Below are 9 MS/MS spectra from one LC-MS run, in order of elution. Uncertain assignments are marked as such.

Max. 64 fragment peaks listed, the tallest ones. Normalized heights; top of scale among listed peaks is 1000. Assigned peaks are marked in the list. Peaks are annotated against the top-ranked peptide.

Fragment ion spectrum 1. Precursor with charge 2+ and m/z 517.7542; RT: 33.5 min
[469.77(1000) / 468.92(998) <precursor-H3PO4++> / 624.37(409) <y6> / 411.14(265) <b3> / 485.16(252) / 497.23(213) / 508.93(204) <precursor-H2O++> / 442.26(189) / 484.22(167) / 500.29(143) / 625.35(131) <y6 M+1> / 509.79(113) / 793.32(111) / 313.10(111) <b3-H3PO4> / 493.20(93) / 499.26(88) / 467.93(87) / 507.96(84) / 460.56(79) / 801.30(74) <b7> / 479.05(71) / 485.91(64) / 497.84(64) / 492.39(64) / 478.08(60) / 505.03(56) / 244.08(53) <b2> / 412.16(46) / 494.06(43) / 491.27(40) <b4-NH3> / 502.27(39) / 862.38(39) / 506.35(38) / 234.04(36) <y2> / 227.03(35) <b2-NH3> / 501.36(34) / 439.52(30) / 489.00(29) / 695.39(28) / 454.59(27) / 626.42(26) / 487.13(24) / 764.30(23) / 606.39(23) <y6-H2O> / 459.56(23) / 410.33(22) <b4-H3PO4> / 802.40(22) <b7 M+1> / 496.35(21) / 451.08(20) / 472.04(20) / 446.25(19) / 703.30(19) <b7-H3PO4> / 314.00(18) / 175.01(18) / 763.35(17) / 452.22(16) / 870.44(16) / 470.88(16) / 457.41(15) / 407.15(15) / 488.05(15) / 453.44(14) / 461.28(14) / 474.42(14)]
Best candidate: SRS(ph)PPPVSK (prob. 40%)

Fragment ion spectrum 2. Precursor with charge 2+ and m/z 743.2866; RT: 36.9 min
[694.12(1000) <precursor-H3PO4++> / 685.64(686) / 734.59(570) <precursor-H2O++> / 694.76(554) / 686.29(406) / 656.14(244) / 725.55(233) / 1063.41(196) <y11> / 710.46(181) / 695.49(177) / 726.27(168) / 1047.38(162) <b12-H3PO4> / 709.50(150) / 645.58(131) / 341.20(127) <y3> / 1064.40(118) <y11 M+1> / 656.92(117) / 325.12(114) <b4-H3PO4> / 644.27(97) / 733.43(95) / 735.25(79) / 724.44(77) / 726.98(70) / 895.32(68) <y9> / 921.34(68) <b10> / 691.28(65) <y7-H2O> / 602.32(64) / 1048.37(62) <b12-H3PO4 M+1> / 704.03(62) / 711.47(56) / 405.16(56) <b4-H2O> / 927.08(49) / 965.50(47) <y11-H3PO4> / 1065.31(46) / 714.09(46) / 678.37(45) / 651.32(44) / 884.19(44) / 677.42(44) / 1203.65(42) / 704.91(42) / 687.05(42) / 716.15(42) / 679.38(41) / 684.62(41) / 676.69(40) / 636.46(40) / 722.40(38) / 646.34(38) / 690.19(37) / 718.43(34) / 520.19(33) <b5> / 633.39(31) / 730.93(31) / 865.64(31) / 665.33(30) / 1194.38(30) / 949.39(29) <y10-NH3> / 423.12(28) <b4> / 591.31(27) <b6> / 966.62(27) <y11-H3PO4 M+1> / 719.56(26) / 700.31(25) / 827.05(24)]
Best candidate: S(ph)PGTPAGEGSGS(ph)PPK (prob. 50%) or SPGT(ph)PAGEGSGS(ph)PPK (prob. 40%)
Protein: Alpha-adducin (Add1, Q9QYC0)
Protein's organism: Mus musculus

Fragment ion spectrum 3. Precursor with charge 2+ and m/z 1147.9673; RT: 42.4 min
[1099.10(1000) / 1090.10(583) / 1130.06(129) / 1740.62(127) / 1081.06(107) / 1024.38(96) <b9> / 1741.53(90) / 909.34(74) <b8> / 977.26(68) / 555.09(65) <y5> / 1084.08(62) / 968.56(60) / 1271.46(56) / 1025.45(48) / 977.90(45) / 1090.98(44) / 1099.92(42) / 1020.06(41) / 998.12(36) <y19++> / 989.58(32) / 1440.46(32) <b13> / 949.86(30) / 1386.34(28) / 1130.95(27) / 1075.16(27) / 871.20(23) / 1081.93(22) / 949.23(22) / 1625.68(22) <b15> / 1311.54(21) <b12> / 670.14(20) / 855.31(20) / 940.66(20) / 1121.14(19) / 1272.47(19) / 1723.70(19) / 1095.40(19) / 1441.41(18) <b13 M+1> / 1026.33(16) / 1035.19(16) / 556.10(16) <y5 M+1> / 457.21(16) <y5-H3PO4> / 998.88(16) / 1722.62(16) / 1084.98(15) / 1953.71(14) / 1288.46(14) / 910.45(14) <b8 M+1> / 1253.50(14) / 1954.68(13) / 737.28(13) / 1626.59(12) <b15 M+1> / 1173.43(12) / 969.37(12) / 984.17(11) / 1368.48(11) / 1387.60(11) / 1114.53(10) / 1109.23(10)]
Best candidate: WLHSGRGDDASEEGQNGS(ph)SPK as its M+1 isotope (prob. 90%)

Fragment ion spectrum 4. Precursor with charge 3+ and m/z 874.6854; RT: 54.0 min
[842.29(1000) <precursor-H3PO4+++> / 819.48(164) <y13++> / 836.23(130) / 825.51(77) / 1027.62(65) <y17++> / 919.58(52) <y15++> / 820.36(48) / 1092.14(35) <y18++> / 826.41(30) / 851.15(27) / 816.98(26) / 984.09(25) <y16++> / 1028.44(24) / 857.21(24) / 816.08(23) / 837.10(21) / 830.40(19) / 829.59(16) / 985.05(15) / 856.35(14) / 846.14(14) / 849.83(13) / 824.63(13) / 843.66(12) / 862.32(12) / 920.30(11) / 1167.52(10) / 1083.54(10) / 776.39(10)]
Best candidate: S(ph)SGQESESIPEYTAEEEREDNR (prob. 45%) or SS(ph)GQESESIPEYTAEEEREDNR (prob. 40%)
Protein: Protein prune homolog 2 (Prune2, Q52KR3)
Protein's organism: Mus musculus

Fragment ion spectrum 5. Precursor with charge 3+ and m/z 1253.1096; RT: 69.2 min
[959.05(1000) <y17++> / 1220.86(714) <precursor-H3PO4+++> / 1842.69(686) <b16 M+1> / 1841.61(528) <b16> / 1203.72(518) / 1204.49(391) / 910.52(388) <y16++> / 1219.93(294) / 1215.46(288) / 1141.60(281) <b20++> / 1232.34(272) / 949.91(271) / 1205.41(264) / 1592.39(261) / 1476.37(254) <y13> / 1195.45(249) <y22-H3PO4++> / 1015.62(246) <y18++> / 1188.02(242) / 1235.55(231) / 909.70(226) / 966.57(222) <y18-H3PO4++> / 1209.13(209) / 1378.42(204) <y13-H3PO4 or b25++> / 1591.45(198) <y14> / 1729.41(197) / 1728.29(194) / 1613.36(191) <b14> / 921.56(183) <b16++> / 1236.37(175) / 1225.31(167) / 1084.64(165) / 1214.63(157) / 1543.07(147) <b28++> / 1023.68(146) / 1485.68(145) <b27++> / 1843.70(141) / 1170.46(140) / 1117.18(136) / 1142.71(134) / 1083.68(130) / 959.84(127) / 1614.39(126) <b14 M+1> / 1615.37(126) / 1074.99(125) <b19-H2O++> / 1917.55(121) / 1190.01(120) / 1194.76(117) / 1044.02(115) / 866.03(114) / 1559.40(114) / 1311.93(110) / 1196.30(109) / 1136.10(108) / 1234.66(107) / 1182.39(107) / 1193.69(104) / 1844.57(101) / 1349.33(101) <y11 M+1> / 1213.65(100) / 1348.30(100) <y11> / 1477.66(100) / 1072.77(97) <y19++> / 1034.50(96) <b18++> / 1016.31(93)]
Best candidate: FSEM(ox)M(ox)DHMGGDEDVDLPEVDGADDDSQDS(ph)DDEK (prob. 40%) or FSEMM(ox)DHM(ox)GGDEDVDLPEVDGADDDSQDS(ph)DDEK (prob. 15%) or FSEM(ox)MDHM(ox)GGDEDVDLPEVDGADDDSQDS(ph)DDEK (prob. 15%) or FSEM(ox)M(ox)DHMGGDEDVDLPEVDGADDDS(ph)QDSDDEK (prob. 15%)
Protein: Prostaglandin E synthase 3 (Ptges3, Q9R0Q7)
Protein's organism: Mus musculus

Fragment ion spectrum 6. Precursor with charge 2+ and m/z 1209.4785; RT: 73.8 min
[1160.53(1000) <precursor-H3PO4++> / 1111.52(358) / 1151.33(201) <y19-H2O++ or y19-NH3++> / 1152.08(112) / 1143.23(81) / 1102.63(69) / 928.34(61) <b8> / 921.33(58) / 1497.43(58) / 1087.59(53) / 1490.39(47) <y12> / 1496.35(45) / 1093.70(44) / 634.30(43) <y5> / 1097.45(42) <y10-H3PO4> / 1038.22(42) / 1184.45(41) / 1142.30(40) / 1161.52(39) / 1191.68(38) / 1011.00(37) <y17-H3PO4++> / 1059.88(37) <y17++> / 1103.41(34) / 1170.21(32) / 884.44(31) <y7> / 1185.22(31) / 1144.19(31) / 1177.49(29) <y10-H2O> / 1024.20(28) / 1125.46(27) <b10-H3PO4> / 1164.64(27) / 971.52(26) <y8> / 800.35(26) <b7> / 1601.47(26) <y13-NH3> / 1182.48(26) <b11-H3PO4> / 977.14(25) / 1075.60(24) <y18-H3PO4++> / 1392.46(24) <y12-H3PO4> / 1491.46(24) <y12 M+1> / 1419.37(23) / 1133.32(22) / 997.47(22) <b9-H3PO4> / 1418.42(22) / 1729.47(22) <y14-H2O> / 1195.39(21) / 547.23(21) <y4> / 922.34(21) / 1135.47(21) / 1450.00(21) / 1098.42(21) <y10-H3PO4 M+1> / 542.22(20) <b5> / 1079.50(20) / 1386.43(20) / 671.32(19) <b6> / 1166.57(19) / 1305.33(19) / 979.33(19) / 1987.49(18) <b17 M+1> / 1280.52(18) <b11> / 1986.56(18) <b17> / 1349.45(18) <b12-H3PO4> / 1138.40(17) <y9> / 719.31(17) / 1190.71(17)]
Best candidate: VAELEEEQS(ph)QGS(ph)SSYSDWVK (prob. 75%) or VAELEEEQS(ph)QGSS(ph)SYSDWVK (prob. 15%)
Protein: Microtubule-associated protein 1A (Map1a, Q9QYR6)
Protein's organism: Mus musculus

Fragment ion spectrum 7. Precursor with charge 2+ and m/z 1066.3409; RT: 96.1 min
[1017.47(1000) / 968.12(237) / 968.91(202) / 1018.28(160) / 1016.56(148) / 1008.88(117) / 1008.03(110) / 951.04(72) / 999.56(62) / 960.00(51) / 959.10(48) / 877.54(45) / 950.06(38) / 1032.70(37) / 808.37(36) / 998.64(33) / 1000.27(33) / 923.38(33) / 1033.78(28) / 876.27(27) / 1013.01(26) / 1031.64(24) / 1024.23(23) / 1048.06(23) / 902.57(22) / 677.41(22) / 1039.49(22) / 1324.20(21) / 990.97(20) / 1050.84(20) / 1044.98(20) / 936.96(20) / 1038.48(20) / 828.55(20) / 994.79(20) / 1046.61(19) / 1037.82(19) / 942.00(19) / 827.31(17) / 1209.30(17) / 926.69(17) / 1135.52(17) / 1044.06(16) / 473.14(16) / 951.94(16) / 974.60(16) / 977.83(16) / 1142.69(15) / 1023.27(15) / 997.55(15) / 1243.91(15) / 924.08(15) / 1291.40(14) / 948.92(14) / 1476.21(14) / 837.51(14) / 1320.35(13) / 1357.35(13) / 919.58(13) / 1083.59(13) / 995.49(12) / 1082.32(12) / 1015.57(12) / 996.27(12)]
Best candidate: unassigned

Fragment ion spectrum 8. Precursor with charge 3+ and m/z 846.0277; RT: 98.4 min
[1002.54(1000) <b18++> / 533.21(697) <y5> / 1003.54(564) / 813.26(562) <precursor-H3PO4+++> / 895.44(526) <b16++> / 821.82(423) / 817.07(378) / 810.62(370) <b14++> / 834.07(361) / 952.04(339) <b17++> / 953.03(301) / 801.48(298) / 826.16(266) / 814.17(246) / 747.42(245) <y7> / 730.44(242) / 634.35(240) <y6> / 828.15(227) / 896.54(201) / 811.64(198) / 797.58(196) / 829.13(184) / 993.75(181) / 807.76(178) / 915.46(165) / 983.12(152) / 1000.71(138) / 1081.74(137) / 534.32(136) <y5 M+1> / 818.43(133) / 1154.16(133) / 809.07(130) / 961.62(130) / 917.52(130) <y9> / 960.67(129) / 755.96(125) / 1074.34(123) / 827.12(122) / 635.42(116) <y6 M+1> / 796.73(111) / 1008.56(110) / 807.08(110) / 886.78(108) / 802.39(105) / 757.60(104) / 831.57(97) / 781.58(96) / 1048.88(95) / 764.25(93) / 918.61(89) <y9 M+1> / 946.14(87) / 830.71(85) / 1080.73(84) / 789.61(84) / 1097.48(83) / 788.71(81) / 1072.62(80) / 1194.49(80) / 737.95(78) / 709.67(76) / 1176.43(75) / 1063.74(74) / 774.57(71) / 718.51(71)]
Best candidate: YVEDTDGSS(ph)PEDLMAVLTGAEEK (prob. 55%) or YVEDTDGS(ph)SPEDLMAVLTGAEEK (prob. 25%) or YVEDT(ph)DGSSPEDLMAVLTGAEEK (prob. 5%)
Protein: Reticulon-3 (Rtn3, Q9ES97)
Protein's organism: Mus musculus

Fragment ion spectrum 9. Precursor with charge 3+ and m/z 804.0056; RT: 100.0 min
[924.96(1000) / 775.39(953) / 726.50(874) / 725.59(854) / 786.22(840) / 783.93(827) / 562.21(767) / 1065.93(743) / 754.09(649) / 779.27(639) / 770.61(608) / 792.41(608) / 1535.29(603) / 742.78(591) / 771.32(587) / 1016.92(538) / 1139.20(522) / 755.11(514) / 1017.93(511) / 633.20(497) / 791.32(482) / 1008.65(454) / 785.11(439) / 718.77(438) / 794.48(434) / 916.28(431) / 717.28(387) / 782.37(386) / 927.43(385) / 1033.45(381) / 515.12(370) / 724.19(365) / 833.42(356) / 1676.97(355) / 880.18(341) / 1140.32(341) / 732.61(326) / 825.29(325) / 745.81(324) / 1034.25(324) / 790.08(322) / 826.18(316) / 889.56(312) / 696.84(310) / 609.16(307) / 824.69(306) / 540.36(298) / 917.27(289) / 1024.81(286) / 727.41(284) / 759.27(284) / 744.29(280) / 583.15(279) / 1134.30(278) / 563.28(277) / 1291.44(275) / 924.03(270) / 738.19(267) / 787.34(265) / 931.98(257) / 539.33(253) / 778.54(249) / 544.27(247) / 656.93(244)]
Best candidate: unassigned

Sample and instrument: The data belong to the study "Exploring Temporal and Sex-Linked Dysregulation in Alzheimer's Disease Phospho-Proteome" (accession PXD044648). In terms of species, the sample is from Mus musculus. Global hippocampal phosphoproteome profiling of the 5XFAD familial Alzheimer's disease mouse model versus wild-type mice across three ages (three, six and nine months) with equal numbers of males and females. These runs belong to the nine-month time point. Conditions of this sample: material: hippocampus; time: 9 months of age; extract: TiO2-enriched phosphopeptides. Digestion: trypsin. Instrument: LTQ Orbitrap Elite, CID. Low-resolution MS/MS; allow 0.5 m/z on fragment masses.